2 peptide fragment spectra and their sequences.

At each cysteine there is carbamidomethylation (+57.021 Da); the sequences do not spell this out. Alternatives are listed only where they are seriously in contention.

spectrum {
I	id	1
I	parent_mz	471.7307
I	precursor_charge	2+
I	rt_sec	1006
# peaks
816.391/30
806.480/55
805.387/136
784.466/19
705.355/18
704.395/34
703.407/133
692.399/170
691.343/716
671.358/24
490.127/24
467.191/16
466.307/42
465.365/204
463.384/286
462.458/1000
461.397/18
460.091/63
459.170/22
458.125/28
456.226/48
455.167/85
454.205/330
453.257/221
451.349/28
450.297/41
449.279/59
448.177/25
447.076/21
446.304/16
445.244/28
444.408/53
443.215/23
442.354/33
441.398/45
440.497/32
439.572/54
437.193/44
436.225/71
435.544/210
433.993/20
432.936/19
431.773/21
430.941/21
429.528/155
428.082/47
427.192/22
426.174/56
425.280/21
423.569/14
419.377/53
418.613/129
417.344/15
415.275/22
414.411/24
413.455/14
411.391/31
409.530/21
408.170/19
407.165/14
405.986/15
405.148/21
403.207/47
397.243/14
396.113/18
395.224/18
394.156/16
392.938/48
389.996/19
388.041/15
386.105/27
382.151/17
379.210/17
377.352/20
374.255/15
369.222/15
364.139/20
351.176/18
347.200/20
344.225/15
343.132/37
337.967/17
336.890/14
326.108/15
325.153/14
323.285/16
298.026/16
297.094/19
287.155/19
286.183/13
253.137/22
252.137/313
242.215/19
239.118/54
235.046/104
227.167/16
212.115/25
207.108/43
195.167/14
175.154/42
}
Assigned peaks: y6 691.34 | y7 +N 805.39 | y7 2+ 403.21 | b4 2+ 239.12
Peptide call: HNPQAGYR (0.90)
Calculated mass: 941.4468 Da
Intensity explained: 15%
Protein match: Tyrosine-specific transport system (tyrP, P0AAD4)
Organism: Escherichia coli
Measured neutral mass: 941.447 Da

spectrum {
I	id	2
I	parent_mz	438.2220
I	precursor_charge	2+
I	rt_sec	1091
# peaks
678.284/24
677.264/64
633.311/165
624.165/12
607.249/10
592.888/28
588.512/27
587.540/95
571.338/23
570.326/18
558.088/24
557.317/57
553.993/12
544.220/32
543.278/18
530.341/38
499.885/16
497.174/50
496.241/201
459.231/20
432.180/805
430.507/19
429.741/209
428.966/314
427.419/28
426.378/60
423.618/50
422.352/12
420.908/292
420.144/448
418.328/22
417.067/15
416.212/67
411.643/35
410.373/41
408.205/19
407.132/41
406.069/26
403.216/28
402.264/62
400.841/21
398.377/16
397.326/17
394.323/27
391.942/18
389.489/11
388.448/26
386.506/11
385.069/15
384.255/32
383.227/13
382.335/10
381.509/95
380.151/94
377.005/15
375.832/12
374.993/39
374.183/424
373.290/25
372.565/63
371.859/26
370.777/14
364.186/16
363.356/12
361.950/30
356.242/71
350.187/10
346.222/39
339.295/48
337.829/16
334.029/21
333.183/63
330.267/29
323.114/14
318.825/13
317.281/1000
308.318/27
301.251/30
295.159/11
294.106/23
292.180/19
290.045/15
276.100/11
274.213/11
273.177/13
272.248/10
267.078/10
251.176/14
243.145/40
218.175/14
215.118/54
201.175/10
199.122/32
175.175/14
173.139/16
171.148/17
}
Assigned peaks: y3 +TGR 333.18 | y4 +Y 496.24 | y5 +H 633.31 | y2-NH3 215.12
Peptide call: LEHYTGR (0.90)
Calculated mass: 874.4297 Da
Intensity explained: 8%
Protein match: Ribonuclease G (rng, P0A9J2)
Organism: Escherichia coli
Measured neutral mass: 874.429 Da

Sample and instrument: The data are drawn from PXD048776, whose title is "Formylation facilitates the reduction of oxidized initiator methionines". Species sampled: Escherichia coli. Sample details: method: C18 nanoLC, Orbitrap Fusion Lumos, positive mode, DDA CID. Enzyme used for proteolysis: trypsin. Acquired with CID fragmentation.